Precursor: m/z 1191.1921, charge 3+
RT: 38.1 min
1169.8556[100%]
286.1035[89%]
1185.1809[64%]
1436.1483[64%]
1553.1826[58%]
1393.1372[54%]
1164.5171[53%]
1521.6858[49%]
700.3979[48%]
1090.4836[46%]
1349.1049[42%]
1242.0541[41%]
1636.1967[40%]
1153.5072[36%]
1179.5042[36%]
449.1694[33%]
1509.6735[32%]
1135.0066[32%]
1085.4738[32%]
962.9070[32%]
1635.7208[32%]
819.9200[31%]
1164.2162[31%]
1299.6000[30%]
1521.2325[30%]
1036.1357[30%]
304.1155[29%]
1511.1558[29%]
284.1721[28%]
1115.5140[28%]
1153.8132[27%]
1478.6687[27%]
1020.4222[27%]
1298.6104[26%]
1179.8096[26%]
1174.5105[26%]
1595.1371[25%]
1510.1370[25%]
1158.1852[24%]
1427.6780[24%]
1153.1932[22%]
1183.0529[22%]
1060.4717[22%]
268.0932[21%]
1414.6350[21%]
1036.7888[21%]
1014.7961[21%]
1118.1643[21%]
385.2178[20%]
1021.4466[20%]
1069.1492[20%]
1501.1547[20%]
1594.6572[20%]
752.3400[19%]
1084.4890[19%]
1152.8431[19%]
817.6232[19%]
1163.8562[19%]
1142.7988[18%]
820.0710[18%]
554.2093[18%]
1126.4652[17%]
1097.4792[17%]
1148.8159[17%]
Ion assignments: [(284.1721, "y2 +HK"), (385.2178, "y3 +T"), (752.3400, "y12++"), (962.9070, "y15++ +EYE"), (1020.4222, "y16++ +D"), (1084.4890, "y17++ +K"), (1135.0066, "y18++ +T"), (1242.0541, "y20++ +TL"), (1298.6104, "y21++ +L"), (1436.1483, "y24++ +SST"), (1509.6735, "y25++ +M(ox)"), (1553.1826, "y26++ +S"), (1152.8431, "y29+++ +STY"), (304.1155, "b3 +DST"), (554.2093, "b5 +YS"), (1126.4652, "y18-NH3++"), (1183.0529, "y19-NH3++"), (1427.6780, "y24-NH3++"), (1501.1547, "y25-NH3++"), (286.1035, "b3-H2O"), (449.1694, "b4-H2O"), (1635.7208, "b28-H2O++"), (1636.1967, "b28-NH3++"), (1169.8556, "p-CH4SO+++"), (1185.1809, "p-H2O+++")]
Hits:
1. DSTYSM(ox)SSTLTLTKDEYERHNSYTC(cam)EATHK [fairly high, 90%]
Elemental formula: C148H227N41O58S2
Calculated monoisotopic mass: 3570.5515 Da
Error: +0.8 ppm
Explained intensity: 45%
Backbone bonds with an ion: 14 of 29
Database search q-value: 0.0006
Precursor neutral mass: 3570.554 Da
Residues the ladder does not order: S2-T3, S7-T9, T11-L12, E16-E18, R19-A27, H29-K30

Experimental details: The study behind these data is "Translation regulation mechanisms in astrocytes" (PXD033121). The sample originates from Mus musculus. The protease used was trypsin. Fragmentation by HCD; spectra measured on Q Exactive HF.